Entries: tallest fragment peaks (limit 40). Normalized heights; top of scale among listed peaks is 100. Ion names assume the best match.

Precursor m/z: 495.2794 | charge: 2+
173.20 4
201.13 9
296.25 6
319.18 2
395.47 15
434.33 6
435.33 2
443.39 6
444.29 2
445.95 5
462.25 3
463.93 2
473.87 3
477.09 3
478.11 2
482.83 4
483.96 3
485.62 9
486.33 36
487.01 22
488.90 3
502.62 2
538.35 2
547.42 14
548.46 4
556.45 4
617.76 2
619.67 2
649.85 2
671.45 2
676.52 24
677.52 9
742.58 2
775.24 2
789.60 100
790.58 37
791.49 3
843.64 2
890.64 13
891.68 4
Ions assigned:
y3	319.18
y4	434.33
y5	547.42
y6	676.52
y7	789.60
y7^2	395.47
y8	890.64
y8^2	445.95
b2	201.13
b4	443.39
b5	556.45
b6	671.45
b7	742.58
b8	843.64
b3-H2O	296.25
a2	173.20
parent-H2O^2	486.33
y4+i	435.33
b4+i	444.29
y5+i	548.46
y6+i	677.52
y7+i	790.58
y8+i	891.68
First choice: VTLELDATK, probability 0.99
Modified residues: none
Elemental formula: C43H76N10O16
Precursor mass error: +0.2 ppm
Share of listed intensity explained: 82%
Bonds covered: 8 of 8
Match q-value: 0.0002
Source protein: AAA+ ATPase domain-containing protein (SELMODRAFT_180681, D8QPI5)
Protein positions: 42-50
Protein's organism: Selaginella moellendorffii
Measured neutral mass: 988.544 Da
Order taken from the database: none

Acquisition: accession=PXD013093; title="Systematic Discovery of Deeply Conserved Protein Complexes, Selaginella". The sample was prepared from Selaginella moellendorffii. Sample conditions: run type: fraction series; material: green tissue; extract: native protein extract, size exclusion chromatography; fraction: SEC fraction 12. The peptides result from digestion with trypsin. The mass spectrometer was Orbitrap Fusion Lumos. The fragment scans are low resolution (about ±0.5 m/z).